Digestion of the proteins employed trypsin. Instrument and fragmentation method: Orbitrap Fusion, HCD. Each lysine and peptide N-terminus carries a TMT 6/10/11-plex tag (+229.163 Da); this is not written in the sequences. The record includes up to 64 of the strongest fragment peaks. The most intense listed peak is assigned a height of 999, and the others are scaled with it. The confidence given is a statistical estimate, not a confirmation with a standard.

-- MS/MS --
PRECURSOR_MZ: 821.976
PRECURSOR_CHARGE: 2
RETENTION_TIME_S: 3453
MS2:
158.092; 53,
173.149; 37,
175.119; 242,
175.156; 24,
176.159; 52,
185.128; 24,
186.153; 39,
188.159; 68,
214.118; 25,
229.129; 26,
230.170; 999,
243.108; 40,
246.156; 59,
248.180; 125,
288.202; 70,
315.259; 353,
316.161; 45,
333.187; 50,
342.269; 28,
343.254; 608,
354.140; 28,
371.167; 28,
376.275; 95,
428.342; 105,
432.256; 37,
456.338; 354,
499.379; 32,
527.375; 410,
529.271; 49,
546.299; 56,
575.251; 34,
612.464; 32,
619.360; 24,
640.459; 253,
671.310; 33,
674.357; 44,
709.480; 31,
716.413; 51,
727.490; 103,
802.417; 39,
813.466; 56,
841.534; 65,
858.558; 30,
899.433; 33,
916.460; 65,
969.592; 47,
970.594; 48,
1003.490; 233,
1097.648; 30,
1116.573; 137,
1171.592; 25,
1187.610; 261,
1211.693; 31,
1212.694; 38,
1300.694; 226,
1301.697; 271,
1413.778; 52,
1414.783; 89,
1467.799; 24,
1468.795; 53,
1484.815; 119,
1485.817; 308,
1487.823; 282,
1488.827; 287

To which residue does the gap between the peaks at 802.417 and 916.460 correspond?
Subtraction gives 114.043, which matches the residue mass of asparagine (N) (114.043).

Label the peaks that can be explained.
{"158.092": "y1-NH3", "175.119": "y1", "185.128": "int IA", "214.118": "int NV", "229.129": "y2-NH3", "230.170": "cleaved tag", "243.108": "int NQ", "246.156": "y2", "315.259": "a1", "316.161": "y3-NH3", "333.187": "y3", "343.254": "b1", "371.167": "int NQQ", "428.342": "a2", "432.256": "y4", "456.338": "b2", "499.379": "a3", "527.375": "b3", "529.271": "y5-NH3", "546.299": "y5", "612.464": "a4", "640.459": "b4", "674.357": "y6", "709.480": "b5-H2O", "727.490": "b5", "802.417": "y7", "813.466": "p-NH3++", "841.534": "b6", "899.433": "y8-NH3", "916.460": "y8", "969.592": "b7", "970.594": "b7 isotope", "1003.490": "y9", "1097.648": "b8", "1116.573": "y10", "1187.610": "y11", "1211.693": "b9", "1212.694": "b9 isotope", "1300.694": "y12", "1301.697": "y12 isotope"}

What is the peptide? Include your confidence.
  LIAISNQQNVSAR | 99%